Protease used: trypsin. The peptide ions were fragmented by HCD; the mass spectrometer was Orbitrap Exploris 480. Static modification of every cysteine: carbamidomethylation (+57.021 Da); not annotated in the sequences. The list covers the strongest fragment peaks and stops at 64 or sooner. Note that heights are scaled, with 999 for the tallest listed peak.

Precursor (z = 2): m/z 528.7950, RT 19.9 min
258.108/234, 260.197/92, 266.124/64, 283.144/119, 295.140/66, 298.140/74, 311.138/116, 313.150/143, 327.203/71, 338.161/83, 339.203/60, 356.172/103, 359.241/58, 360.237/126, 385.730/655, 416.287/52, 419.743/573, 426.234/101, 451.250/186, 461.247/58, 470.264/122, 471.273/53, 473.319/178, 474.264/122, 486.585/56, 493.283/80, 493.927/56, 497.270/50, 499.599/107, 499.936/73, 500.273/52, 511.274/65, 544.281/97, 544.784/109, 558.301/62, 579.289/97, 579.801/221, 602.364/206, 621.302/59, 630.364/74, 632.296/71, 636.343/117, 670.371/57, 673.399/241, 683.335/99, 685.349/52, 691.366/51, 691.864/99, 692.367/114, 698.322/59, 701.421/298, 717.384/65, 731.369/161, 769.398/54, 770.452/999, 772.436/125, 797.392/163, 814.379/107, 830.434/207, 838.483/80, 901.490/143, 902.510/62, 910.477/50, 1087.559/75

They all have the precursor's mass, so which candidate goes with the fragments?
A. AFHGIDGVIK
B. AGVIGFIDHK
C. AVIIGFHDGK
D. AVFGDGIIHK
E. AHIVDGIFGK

AFHGIDGVIK, candidate A. Matches among the b and y ions: 10 for A, 2 for B, 2 for C, 2 for D and 3 for E.

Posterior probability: 0.99
Annotation:
m/z 419.743: y8(2+)
m/z 701.421: y7
m/z 797.392: b8
m/z 356.172: b3
m/z 260.197: y2
m/z 338.161: b3-H2O
m/z 838.483: y8
m/z 493.283: y9(2+)
m/z 698.322: b7
m/z 769.398: a8
m/z 416.287: y4
m/z 910.477: b9